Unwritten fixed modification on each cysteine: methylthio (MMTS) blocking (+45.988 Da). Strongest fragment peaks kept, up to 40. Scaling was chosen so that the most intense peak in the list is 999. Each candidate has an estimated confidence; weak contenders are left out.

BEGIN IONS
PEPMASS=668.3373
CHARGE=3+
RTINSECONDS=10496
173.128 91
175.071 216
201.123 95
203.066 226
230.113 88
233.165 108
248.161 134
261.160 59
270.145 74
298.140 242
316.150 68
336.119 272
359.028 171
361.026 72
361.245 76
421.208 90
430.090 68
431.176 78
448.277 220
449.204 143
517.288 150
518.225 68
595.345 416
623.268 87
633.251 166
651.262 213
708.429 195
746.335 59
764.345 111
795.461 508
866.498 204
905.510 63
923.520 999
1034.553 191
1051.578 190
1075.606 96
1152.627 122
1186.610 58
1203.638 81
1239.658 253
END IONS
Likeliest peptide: DSLDGYISTQGASLFSLTK
Confidence: 99%
Modifications: none
Elemental formula: C88H139N21O32
Precursor mass error: +0.3 ppm
Backbone bonds with an ion: 15 of 18
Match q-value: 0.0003
Protein: Plasminogen (Plg, P20918)
Protein positions: 20-38
Measured neutral mass: 2001.990 Da
Order not fixed by the main ion series: D1-S2, G5-Y6, T18-K19
Labelled peaks: 173.128 (int SL-CO) | 175.071 (a2) | 201.123 (int SL) | 203.066 (b2) | 230.113 (int TQ) | 233.165 (int LF-CO) | 248.161 (y2) | 261.160 (int LF) | 298.140 (b3-H2O) | 316.150 (b3) | 336.119 (int DGY) | 361.245 (y3) | 421.208 (int GYIS) | 431.176 (b4) | 448.277 (y4) | 449.204 (int LDGY) | 517.288 (y10-H2O++) | 595.345 (y5) | 623.268 (a6) | 633.251 (b6-H2O) | 651.262 (b6) | 708.429 (y6) | 746.335 (b7-H2O) | 764.345 (b7) | 795.461 (y7) | 866.498 (y8) | 905.510 (y9-H2O) | 923.520 (y9) | 1034.553 (y10-NH3) | 1051.578 (y10) | 1152.627 (y11) | 1239.658 (y12)

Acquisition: Sample source (organism): Mus musculus. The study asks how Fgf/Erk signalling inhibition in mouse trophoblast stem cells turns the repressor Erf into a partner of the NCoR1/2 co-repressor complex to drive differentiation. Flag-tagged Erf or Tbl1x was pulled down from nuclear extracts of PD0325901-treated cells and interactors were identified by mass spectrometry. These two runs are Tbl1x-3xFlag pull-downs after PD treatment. Peptides were produced with trypsin as the protease. Precursors were fragmented using HCD.